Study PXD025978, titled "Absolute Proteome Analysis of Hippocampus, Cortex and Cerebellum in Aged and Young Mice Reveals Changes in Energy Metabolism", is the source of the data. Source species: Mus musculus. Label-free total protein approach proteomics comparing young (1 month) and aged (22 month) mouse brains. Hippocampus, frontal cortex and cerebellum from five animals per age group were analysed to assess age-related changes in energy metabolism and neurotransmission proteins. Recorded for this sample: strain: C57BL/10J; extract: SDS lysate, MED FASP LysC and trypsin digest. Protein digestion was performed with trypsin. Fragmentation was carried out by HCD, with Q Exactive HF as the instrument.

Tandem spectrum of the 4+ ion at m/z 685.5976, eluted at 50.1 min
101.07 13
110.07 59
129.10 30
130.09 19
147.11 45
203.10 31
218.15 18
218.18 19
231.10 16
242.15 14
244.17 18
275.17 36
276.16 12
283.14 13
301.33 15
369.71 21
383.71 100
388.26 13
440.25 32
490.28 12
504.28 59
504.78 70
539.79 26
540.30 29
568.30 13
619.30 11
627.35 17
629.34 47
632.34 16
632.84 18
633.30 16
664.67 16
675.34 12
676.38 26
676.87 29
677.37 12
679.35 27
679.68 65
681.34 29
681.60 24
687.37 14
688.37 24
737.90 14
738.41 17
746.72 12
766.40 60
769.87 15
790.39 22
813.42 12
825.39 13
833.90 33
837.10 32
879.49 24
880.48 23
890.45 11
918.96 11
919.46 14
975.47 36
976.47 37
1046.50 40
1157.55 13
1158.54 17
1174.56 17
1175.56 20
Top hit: TEADGRVVEGNHVVYRISAPSPEEK
Est. probability: 0.90
Lower-ranked matches: none in contention
Formula: C117H187N35O41; Matched intensity: 23%; Backbone bonds with an ion: 8 of 24; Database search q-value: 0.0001; Protein match: Cytohesin-3 (Cyth3, O08967); Location: 344-368
Ions assigned: imm. H (110.07) | y1-18 (129.10) | y1-17 (130.09) | y1 (147.11) | y3^2 (203.10) | b2 (231.10) | y2 (276.16) | b12^2 (633.30) | precursor-17^4 (681.34) | precursor-17^4 13C (681.60) | y12^2 (688.37) | y13^2 (737.90) | b21^3 (746.72) | y22^3 (813.42) | y23^3 (837.10)